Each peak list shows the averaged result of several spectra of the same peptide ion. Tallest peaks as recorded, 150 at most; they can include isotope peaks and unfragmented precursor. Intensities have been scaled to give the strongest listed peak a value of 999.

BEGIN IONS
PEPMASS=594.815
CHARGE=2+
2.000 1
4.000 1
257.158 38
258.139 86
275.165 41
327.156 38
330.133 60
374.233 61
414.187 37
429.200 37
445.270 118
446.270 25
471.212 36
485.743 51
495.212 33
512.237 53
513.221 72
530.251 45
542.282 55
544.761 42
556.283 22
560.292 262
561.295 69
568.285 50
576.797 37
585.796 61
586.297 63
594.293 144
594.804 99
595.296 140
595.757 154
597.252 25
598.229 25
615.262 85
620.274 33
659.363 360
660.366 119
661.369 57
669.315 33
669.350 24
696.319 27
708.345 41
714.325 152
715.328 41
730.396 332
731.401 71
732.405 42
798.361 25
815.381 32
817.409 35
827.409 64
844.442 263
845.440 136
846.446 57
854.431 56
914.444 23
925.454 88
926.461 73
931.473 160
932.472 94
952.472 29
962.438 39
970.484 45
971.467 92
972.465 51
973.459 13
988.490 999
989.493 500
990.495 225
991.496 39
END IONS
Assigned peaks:
- 275.165: y2
- 374.233: y3
- 445.270: y4
- 560.292: y5
- 659.363: y6
- 730.396: y7
- 844.442: y8
- 931.473: y9
- 988.490: y10
- 258.139: b3
- 530.251: b6
- 815.381: b9
- 914.444: b10
- 257.158: y2-H2O
- 542.282: y5-H2O
- 827.409: y8-NH3
- 970.484: y10-H2O
- 971.467: y10-NH3
- 485.743: y10-H2O²⁺
- 327.156: b4-H2O
- 512.237: b6-H2O
- 513.221: b6-NH3
- 798.361: b9-NH3
- 585.796: p-H2O²⁺
- 586.297: p-NH3²⁺
- 594.804: p²⁺
- 330.133: int(GSNA)
- 414.187: int(DAVQ)
- 446.270: y4 iso1
- 561.295: y5 iso1
- 595.296: p²⁺ iso1
- 660.366: y6 iso1
- 661.369: y6 iso2
- 731.401: y7 iso1
- 732.405: y7 iso2
- 845.440: y8 iso1
- 846.446: y8 iso2
- 932.472: y9 iso1
- 972.465: y10-NH3 iso1
- 973.459: y10-NH3 iso2
- 989.493: y10 iso1
- 990.495: y10 iso2
- 991.496: y10 iso3
Best match: SIGSNAVDAVQK
Match confidence: 0.99
PTMs: none; Elemental formula: C49H85N15O19; Intensity explained: 79%

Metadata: The biological material was derived from Zea mays. MS2 fragmentation method: CID.